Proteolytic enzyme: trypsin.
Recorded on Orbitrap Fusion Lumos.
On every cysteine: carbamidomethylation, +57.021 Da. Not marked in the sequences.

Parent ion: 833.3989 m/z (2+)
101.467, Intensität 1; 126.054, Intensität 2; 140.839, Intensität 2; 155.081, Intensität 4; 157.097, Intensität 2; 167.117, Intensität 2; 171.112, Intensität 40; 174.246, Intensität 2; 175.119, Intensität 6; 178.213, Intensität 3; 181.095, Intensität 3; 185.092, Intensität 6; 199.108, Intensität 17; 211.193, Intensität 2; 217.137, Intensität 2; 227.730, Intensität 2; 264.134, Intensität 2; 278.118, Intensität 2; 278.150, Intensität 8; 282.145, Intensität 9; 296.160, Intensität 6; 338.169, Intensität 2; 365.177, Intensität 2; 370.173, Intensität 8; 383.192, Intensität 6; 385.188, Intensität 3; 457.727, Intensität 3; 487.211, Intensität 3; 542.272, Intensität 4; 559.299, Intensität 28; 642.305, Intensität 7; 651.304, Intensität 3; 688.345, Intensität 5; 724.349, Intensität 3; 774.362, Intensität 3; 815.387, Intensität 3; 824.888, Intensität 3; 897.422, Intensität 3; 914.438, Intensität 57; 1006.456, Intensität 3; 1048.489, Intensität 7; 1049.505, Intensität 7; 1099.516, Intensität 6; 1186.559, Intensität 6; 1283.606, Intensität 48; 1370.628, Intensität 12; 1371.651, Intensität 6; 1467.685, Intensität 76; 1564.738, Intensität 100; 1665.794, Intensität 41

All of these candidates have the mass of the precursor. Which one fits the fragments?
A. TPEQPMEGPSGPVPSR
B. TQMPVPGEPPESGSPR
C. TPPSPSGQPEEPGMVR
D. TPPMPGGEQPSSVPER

Option C: TPPSPSGQPEEPGMVR.

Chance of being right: 0.99
Ions assigned:
* 155.081 = PG internal
* 157.097 = PS-CO internal
* 171.112 = a(2)
* 175.119 = y(1)
* 181.095 = b(2)-H2O
* 185.092 = PS internal
* 199.108 = b(2)
* 264.134 = PPS-H2O internal
* 278.150 = b(3)-H2O
* 282.145 = PPS internal
* 296.160 = b(3)
* 365.177 = b(4)-H2O
* 370.173 = PSGQ internal
* 383.192 = b(4)
* 385.188 = PGMV internal
* 457.727 = y(8)++
* 542.272 = y(5)-NH3
* 559.299 = y(5)
* 642.305 = y(12)++
* 688.345 = y(6)
* 774.362 = y(15)-NH3++
* 824.888 = prec-NH3++
* 897.422 = y(8)-NH3
* 914.438 = y(8)
* 1099.516 = y(10)
* 1186.559 = y(11)
* 1283.606 = y(12)
* 1370.628 = y(13)
* 1467.685 = y(14)
* 1564.738 = y(15)
* 1665.794 = prec